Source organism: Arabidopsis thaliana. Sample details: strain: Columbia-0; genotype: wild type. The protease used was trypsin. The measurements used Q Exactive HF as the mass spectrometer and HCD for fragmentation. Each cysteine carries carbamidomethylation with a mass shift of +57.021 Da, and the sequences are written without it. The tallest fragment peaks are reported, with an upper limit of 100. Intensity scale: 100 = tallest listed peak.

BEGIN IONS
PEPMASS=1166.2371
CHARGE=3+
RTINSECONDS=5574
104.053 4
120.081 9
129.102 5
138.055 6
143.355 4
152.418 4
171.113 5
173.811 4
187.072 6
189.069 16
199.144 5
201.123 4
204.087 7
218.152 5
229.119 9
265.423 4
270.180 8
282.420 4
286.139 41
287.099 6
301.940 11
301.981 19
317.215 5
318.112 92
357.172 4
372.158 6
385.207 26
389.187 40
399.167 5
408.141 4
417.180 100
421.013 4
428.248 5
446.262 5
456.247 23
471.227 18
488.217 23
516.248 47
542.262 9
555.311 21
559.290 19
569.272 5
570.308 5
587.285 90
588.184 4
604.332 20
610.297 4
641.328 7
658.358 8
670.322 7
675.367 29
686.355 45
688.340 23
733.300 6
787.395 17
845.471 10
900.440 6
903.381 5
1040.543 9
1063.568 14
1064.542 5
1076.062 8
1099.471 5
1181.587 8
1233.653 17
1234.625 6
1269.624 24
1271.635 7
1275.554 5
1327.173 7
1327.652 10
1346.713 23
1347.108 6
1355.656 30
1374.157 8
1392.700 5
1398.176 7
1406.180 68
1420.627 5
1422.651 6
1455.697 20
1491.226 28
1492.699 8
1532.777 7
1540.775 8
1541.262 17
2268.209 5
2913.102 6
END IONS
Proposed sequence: MGEVVAVTGDGTNDAPALHEADIGLAM(ox)GIAGTEVAK
Match probability: 99%
Modified residues: oxidation on M27 | Mass error: +0.9 ppm | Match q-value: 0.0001 | Neutral mass: 3495.689 Da | Stretches of unproven order: M1-G2, G9-D10, G11-D14, P16-E20, A21-I23, G24-M27, G28-I29, G31-T32, A35-K36
Peak labels: 104.053 [Imm-M] | 129.102 [y1-H2O] | 171.113 [internal VA] | 187.072 [internal GE] | 189.069 [b2] | 199.144 [internal VV] | 201.123 [y2-NH3] | 218.152 [y2] | 229.119 [internal EV] | 270.180 [internal VVA] | 286.139 [internal GEV] | 317.215 [y3] | 318.112 [b3] | 385.207 [internal GEVV] | 389.187 [a4] | 399.167 [b4-H2O] | 417.180 [b4] | 428.248 [y4-H2O] | 446.262 [y4] | 516.248 [b5] | 559.290 [a6] | 569.272 [b6-H2O] | 587.285 [b6] | 604.332 [y6] | 658.358 [a7] | 675.367 [y7] | 686.355 [b7] | 787.395 [b8] | 845.471 [y9] | 1040.543 [y21 2+] | 1076.062 [y22 2+] | 1181.587 [y24-H2O 2+] | 1233.653 [y13] | 1269.624 [y26 2+] | 1355.656 [y28 2+] | 1406.180 [y29 2+] | 1455.697 [y30 2+] | 1491.226 [y31 2+] | 1532.777 [y16] | 1540.775 [y32 2+]